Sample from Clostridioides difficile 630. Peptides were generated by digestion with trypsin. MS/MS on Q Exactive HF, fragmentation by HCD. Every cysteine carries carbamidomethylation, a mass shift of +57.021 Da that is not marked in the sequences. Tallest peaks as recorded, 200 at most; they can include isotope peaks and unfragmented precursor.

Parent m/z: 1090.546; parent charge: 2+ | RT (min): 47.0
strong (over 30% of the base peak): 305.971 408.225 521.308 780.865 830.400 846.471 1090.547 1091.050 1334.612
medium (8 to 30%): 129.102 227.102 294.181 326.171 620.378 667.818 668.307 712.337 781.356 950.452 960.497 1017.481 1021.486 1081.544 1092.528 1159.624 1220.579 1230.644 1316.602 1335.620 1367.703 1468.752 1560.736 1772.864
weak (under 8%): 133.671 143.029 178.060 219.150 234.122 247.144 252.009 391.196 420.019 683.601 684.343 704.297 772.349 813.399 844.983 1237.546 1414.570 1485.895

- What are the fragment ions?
  294.18 = y2 +FK; 408.23 = y3 +N; 521.31 = y4 +L; 620.38 = y5 +V; 846.47 = y7 +PE; 1159.62 = y10 +AQN; 1230.64 = y11 +A; 1367.70 = y12 +H; 1468.75 = y13 +T; 247.14 = b2 +VF; 712.34 = b7; 813.40 = b8 +T; 950.45 = b9 +H; 1021.49 = b10 +A; 1092.53 = b11 +A; 1220.58 = b12 +Q; 1334.61 = b13 +N; 667.82 = b13 2+; 1560.74 = b15 +PE; 780.87 = b15 2+; 830.40 = b16 2+ +V; 1772.86 = b17 +L; 1017.48 = b19 2+ +NF; 129.10 = y1-H2O; 391.20 = y3-NH3; 1316.60 = b13-H2O; 772.35 = b15-NH3 2+; 219.15 = a2; 684.34 = a7; 1081.54 = p-H2O 2+; 1090.55 = p 2+; 227.10 = int(PE); 326.17 = int(PEV); 1091.05 = p 2+ isotope; 1335.62 = b13 isotope

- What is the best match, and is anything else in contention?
  VFAGAEHTHAAQNPEVLNFK [firm]

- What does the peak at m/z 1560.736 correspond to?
  m/z 1560.736 is due to b15, that is, the first 15 residues (VFAGAEHTHAAQNPE), charge 1+.

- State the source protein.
  Large ribosomal subunit protein uL13 (rplM, Q18CJ1), residues 124 to 143.

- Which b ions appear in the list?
  b2, b7, b8, b9, b10, b11, b12, b13, b15, b16, b17 and b19.

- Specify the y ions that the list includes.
  y2, y3, y4, y5, y7, y10, y11, y12 and y13.